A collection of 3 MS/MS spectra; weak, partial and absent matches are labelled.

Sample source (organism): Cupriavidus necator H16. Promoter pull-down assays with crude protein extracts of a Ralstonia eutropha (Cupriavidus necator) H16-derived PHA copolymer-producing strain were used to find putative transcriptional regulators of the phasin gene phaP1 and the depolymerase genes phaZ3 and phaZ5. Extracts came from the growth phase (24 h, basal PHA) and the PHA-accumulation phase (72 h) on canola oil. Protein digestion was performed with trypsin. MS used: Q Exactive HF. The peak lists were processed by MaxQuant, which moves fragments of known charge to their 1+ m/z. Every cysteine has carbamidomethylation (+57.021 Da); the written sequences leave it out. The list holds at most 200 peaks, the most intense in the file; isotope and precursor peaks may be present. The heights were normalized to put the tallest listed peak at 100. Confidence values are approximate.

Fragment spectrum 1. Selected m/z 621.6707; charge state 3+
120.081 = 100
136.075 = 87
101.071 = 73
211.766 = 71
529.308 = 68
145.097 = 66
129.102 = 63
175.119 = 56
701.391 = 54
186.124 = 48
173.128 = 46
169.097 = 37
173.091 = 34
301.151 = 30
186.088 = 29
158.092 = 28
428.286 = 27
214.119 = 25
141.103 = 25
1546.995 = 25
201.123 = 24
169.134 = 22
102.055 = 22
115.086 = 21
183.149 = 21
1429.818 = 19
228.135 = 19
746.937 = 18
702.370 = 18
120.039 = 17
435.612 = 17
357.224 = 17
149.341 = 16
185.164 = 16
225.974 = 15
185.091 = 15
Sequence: TAQINLGYTTVTAPISGR
P(correct): 0.90
Not ruled out: none
Theoretical neutral mass: 1861.9898 Da | Precursor mass error: +0.3 ppm | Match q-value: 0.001 | Observed mass: 1861.990 Da | Order not fixed by the main ion series: T1-A2, I4-V11, T12-A13, P14-G17
Marked peaks:
immonium Q: 101.071
immonium Y: 136.075
a2: 145.097
y1-NH3: 158.092
b2: 173.091
y1: 175.119
b3: 301.151
y5: 529.308
y7: 701.391

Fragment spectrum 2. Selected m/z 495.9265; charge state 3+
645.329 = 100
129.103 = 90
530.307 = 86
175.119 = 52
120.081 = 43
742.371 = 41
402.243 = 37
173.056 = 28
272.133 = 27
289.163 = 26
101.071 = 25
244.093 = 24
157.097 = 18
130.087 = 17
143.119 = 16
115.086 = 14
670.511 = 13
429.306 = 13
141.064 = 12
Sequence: KQEIDAGVDGALNR
P(correct): 0.90
Not ruled out: none
Theoretical neutral mass: 1484.7583 Da | Precursor mass error: -0.4 ppm | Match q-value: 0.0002 | Observed mass: 1484.758 Da | Order not fixed by the main ion series: K1-G7, G10-A11
Marked peaks:
immonium Q: 101.071
int(GV-CO): 129.103
int(GV): 157.097
int(DG): 173.056
y1: 175.119
int(DAG): 244.093
y2-NH3: 272.133
y2: 289.163
y3: 402.243
y5: 530.307
y6: 645.329
b7: 742.371

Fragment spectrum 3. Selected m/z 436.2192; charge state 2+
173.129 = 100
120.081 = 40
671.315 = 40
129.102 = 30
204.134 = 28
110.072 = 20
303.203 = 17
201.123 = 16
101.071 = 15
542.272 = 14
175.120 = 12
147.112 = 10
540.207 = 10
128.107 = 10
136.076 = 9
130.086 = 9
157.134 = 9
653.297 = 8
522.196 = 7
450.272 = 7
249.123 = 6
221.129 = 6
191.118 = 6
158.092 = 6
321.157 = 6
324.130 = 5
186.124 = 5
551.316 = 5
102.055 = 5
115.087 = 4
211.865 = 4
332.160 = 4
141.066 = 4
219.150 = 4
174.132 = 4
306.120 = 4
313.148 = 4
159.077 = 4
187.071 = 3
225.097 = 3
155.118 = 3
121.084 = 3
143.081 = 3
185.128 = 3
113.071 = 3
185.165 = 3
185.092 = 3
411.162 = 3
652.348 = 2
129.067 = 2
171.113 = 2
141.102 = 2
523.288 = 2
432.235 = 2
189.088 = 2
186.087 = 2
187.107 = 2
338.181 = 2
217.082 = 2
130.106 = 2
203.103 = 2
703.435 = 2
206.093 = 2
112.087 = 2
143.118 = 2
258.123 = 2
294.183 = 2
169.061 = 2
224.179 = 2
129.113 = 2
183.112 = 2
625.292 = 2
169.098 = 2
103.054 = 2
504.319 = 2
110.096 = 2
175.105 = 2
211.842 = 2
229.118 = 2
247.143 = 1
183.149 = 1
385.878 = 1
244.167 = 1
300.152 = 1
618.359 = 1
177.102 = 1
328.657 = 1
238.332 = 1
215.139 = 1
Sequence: TVEGFYR
P(correct): 0.80
Not ruled out: none
Observed mass: 870.424 Da
Marked peaks:
immonium E: 102.055
immonium R-NH3: 112.087
immonium F: 120.081
immonium F isotope: 121.084
immonium R: 129.113
immonium Y: 136.076
y1-NH3: 158.092
int(EG-CO): 159.077
int(EG-H2O): 169.061
a2: 173.129
a2 isotope: 174.132
y1: 175.120
b2-H2O: 183.112
int(EG): 187.071
b2: 201.123
int(VE): 229.118
y2-NH3: 321.157
y2: 338.181
y4: 542.272
y5: 671.315